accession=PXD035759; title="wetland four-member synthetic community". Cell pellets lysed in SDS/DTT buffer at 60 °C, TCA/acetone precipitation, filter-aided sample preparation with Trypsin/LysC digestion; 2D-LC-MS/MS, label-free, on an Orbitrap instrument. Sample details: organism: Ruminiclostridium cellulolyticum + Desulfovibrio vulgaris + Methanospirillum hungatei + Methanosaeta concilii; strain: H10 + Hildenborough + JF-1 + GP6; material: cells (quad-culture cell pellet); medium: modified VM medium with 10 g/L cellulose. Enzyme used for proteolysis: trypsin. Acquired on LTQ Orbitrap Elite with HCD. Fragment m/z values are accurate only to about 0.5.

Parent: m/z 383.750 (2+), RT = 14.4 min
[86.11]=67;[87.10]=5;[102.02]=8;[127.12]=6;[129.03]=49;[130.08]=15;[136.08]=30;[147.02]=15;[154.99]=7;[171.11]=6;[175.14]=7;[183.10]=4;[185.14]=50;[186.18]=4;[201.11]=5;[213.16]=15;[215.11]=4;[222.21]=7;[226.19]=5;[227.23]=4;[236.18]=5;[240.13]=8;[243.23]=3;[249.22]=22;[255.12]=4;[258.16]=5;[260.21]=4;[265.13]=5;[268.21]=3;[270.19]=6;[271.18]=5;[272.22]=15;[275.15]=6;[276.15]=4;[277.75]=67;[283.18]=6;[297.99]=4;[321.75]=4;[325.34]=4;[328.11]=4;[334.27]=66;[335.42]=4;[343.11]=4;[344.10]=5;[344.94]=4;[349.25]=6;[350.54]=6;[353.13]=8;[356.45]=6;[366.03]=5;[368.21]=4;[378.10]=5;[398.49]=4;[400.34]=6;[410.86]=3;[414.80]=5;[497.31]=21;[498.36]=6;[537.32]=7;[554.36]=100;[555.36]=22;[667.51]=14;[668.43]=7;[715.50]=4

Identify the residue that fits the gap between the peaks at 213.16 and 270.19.
A difference of 57.03 is observed; it matches glycine (G), residue mass 57.02.

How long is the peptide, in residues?
7 amino acid residues.

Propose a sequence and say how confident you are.
1) VLGPKPR | very high

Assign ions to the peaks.
86.11: imm L/I
175.14: y1
185.14: a2
213.16: b2
249.22: y4++
255.12: y2-NH3
270.19: b3
272.22: y2
277.75: y5++
334.27: y6++
349.25: b4-H2O
400.34: y3
497.31: y4
498.36: y4 M+1
537.32: y5-NH3
554.36: y5
555.36: y5 M+1
667.51: y6
668.43: y6 M+1

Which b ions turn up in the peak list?
b2 and b3.

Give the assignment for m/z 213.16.
m/z 213.16 is labelled b2, which refers to the first 2 residues (VL), charge 1+.

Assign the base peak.
Ion y5 is the peak at m/z 554.36: the last 5 residues (GPKPR), charge 1+.

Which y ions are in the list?
y1, y2, y3, y4, y5 and y6.